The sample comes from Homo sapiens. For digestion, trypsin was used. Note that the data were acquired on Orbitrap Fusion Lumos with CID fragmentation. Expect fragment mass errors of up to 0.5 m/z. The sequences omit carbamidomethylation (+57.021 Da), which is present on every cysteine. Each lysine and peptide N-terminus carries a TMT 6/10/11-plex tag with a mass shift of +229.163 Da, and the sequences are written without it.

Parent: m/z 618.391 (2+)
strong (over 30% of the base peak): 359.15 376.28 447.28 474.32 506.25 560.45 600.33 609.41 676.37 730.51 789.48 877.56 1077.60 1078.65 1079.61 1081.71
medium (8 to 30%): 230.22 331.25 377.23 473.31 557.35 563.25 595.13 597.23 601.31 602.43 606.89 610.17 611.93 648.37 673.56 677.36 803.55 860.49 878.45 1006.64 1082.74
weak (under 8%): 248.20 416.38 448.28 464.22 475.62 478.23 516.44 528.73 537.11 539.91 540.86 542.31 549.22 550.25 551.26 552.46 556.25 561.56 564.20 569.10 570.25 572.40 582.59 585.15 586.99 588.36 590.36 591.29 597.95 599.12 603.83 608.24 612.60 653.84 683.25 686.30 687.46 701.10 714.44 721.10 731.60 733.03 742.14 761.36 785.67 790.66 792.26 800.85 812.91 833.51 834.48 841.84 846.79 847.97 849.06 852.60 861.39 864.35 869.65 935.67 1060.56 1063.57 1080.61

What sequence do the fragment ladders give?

The precursor, m/z 618.391 with charge state 2+, has neutral mass 1234.767 Da.

In the y series, reading runs from the C-terminus and begins at water plus a proton (19.018):
y1 376.28: +357.26 = K(+229.16)
y2 447.28: +71.00 = A
y3 560.45: +113.17 = L/I
y4 673.56: +113.11 = L/I
y5 730.51: +56.95 = G
y6 877.56: +147.05 = F
Last y ion to MH+: 358.21 = E with the terminal +229.16

b ladder (N-terminus first), start = proton (1.007):
b1 359.15: +358.14 = E with the terminal +229.16
b2 506.25: +147.10 = F
b3 563.25: +57.00 = G
b4 676.37: +113.12 = L/I
b5 789.48: +113.11 = L/I
b6 860.49: +71.01 = A
From the final b ion to the whole peptide (MH+ minus water): 357.27 = K(+229.16)

Peptide matched to the spectrum: EFGILAK, computed mass 1234.769 Da. The mass differences alone cannot distinguish L from I.

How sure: secure, 99%
Assignments:
ion	m/z
a1	331.25
b1	359.15
y1	376.28
y1 isotope	377.23
y2	447.28
y2 isotope	448.28
a2	478.23
b2	506.25
y3	560.45
y3 isotope	561.56
b3	563.25
b3 isotope	564.20
precursor-H2O++	609.41
a4	648.37
y4	673.56
b4	676.37
b4 isotope	677.36
y5	730.51
y5 isotope	731.60
b5	789.48
b5 isotope	790.66
b6	860.49
b6 isotope	861.39
y6	877.56
y6 isotope	878.45